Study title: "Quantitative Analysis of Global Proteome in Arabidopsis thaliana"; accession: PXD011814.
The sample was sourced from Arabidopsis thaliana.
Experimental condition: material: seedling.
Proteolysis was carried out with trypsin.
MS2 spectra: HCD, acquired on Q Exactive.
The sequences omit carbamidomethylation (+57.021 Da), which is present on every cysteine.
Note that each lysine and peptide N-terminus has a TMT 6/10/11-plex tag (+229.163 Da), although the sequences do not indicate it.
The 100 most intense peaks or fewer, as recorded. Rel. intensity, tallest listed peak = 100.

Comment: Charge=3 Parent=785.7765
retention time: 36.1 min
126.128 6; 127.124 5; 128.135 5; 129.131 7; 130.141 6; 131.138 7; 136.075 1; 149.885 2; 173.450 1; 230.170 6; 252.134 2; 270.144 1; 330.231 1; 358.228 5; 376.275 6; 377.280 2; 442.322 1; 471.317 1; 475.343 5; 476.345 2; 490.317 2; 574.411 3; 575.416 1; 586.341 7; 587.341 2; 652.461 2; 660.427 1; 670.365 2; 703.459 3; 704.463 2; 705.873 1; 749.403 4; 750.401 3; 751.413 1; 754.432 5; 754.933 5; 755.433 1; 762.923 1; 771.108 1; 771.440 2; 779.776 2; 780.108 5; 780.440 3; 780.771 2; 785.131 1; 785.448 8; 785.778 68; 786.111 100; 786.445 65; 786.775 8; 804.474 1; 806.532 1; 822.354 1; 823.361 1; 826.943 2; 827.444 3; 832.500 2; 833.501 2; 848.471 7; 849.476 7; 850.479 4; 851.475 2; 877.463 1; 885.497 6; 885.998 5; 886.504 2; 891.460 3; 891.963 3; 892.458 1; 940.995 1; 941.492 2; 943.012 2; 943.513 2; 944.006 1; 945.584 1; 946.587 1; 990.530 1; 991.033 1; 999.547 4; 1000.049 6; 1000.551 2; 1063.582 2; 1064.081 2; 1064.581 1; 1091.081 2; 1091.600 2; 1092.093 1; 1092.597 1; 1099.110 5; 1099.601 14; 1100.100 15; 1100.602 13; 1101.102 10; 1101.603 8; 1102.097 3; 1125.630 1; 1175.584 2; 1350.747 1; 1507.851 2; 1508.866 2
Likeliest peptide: QLDYVPATISALEEVVK and a sodium ion in place of a proton (+21.982 Da), position not fixed by the fragments
Confidence in the match: high, 90%
Interpreted peaks: 126.128 reporter; 127.124 reporter; 128.135 reporter; 129.131 reporter; 130.141 reporter; 131.138 reporter; 136.075 Imm-Y; 230.170 intact tag; 252.134 internal-PAT-H2O; 270.144 internal-PAT; 330.231 a1; 358.228 b1; 376.275 y1; 377.280 y1 isotope; 471.317 b2; 475.343 y2; 476.345 y2 isotope; 574.411 y3; 575.416 y3 isotope; 586.341 b3; 587.341 b3 isotope; 703.459 y4; 704.463 y4 isotope; 749.403 b4; 750.401 b4 isotope; 754.432 y12²⁺; 754.933 y12²⁺ isotope; 755.433 y12²⁺ 2nd isotope; 779.776 p-H2O³⁺; 780.108 p-NH3³⁺; 780.440 p-NH3³⁺ isotope; 780.771 p-NH3³⁺ 2nd isotope; 785.778 p³⁺; 786.111 p³⁺ isotope; 786.445 p³⁺ 2nd isotope; 786.775 p³⁺ 3rd isotope; 848.471 b5; 849.476 b5 isotope; 850.479 b5 2nd isotope; 851.475 b5 3rd isotope; 885.497 y14²⁺; 885.998 y14²⁺ isotope; 886.504 y14²⁺ 2nd isotope; 943.012 y15²⁺; 943.513 y15²⁺ isotope; 944.006 y15²⁺ 2nd isotope; 999.547 y16²⁺; 1000.049 y16²⁺ isotope; 1000.551 y16²⁺ 2nd isotope; 1099.601 b8-H2O; 1100.602 b8-H2O isotope; 1101.603 b8-H2O 2nd isotope; 1125.630 y8; 1507.851 y12; 1508.866 y12 isotope